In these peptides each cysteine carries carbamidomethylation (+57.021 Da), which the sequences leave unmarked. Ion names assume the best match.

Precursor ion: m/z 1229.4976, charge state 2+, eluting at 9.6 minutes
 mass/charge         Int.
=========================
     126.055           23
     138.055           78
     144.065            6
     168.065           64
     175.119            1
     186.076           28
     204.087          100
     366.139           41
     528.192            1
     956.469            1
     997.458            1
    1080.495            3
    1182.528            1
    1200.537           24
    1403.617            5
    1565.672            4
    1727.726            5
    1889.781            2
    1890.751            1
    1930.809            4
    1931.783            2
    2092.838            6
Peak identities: none
First choice: unassigned

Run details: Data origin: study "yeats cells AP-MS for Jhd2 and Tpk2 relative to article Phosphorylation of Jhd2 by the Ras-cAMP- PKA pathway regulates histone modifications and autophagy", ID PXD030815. The sample was sourced from Saccharomyces cerevisiae. Experimental condition: material: affinity-purified protein complexes from cell lysate; medium: YPD rich medium; time: grown to OD600 1.0; extract: anti-FLAG or IgG bead affinity purification, on-bead trypsin digest. Protease: trypsin. The instrument in this experiment was Q Exactive HF; ions were fragmented by HCD.